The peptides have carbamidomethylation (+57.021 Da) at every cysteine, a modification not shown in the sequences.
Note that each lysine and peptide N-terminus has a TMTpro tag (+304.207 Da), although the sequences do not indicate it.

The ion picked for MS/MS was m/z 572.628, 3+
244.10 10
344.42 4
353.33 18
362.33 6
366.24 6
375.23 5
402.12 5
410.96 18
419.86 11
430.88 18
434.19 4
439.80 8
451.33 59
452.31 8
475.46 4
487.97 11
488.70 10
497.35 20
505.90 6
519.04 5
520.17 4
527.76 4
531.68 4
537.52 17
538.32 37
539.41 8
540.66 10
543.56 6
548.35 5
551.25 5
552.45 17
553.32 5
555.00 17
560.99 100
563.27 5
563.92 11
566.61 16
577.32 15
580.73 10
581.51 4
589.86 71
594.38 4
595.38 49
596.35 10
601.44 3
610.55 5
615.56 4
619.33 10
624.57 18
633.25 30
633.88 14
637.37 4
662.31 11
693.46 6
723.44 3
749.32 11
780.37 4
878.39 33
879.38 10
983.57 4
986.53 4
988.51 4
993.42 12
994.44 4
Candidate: ENNSEDQGSK, probability 0.99
Chemical formula: C57[13C]14H116N16[15N]4O28
Share of listed intensity explained: 69%
Backbone bonds with an ion: 9 of 9
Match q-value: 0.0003
Protein match: Protein PRRC2C (PRRC2C, Q9Y520)
Position in protein: 347-356
Protein's organism: Homo sapiens
Order taken from the database: none
Annotation: y4^2+ (362.33), y5^2+ (419.86), b5-H2O^2+ (430.88), b1 (434.19), b5^2+ (439.80), y1 (451.33), y1 13C (452.31), b6^2+ (497.35), y7^2+ (527.76), y2 (538.32), y2 13C (539.41), b2 (548.35), b7-H2O^2+ (552.45), b7^2+ (560.99), parent-H2O^3+ (566.61), y3-H2O (577.32), b8-H2O^2+ (580.73), b8^2+ (589.86), y3 (595.38), y3 13C (596.35), b9^2+ (633.25), b3 (662.31), y4 (723.44), b4 (749.32), b5 (878.39), b5 13C (879.38), b6 (993.42), b6 13C (994.44)

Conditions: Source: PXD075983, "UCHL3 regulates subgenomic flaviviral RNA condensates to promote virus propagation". The sample was obtained from Homo sapiens. Sample conditions: strain: HEK293; material: streptavidin pulldown of cell lysate; extract: biotinylated proteins (BASU proximity labelling, streptavidin enrichment); mixed conditions: ZIKV sfRNA-BoxB or control RNA motif, Zika virus or mock infection. Cleaved with trypsin. The instrument in this experiment was Q Exactive HF; ions were fragmented by CID. Fragments were measured at unit resolution, so match them within 0.5 m/z.